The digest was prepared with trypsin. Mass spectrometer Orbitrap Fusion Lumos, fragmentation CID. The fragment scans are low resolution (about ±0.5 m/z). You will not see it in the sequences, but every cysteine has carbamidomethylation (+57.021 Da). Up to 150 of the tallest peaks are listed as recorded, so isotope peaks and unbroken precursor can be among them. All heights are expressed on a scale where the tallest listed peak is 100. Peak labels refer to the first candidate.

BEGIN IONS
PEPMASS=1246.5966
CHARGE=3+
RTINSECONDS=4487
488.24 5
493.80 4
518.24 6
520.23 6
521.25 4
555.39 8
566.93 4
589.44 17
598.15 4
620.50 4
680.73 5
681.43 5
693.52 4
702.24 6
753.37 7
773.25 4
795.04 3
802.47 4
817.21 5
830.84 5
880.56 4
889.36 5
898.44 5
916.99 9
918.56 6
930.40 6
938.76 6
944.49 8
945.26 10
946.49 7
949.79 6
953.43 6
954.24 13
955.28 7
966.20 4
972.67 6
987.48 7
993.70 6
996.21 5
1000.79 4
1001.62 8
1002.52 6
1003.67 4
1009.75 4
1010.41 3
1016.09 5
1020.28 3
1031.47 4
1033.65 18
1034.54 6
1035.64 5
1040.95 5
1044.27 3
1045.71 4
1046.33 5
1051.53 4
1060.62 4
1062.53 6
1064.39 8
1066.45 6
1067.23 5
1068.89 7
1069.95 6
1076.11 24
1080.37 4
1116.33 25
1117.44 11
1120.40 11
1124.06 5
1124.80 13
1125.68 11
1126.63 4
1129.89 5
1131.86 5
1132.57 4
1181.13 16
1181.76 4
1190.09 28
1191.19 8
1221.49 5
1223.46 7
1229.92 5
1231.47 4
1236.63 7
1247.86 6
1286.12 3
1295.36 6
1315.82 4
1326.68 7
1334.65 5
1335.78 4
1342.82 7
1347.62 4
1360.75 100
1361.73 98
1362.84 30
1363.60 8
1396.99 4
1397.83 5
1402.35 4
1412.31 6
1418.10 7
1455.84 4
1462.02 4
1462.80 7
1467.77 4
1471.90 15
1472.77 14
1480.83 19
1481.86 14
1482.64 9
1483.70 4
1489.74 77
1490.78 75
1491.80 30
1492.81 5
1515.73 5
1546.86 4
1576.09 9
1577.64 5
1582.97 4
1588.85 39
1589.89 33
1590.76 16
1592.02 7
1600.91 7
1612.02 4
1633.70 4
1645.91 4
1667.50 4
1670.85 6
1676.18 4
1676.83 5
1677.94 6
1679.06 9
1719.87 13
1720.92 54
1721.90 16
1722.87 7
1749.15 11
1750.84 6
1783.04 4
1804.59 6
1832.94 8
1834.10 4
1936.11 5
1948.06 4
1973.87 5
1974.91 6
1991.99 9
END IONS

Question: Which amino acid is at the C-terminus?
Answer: Arginine (R).

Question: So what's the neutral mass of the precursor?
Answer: 3736.768 Da. Working: subtract the proton mass 1.00728 from the m/z, then multiply by 3.

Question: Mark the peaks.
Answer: [(589.44, "y5"), (916.99, "y16++"), (944.49, "b18-H2O++"), (996.21, "y18++"), (1033.65, "y9"), (1034.54, "y9 iso1"), (1116.33, "b21-H2O++"), (1360.75, "y12"), (1361.73, "y12 iso1"), (1462.80, "b13-H2O"), (1480.83, "b13"), (1481.86, "b13 iso1"), (1489.74, "y13"), (1490.78, "y13 iso1"), (1588.85, "y14"), (1589.89, "y14 iso1"), (1676.83, "b15"), (1677.94, "b15 iso1"), (1719.87, "y15"), (1832.94, "y16"), (1834.10, "y16 iso1")]

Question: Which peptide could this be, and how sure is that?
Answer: LIDYGFHAPTMSFPVAGTLMVEPTESEDLAEVDR
ID confidence: 0.99
Competing matches: none in contention

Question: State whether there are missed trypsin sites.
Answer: There are none.

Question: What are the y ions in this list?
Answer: y5, y9, y12, y13, y14, y15, y16 and y18.

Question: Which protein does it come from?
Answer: Glycine dehydrogenase (decarboxylating) (gcvP, A0A9X5LVM4), residues 858 to 891 (other genes whose proteins hold it: 1).

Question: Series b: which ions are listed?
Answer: b13 and b15.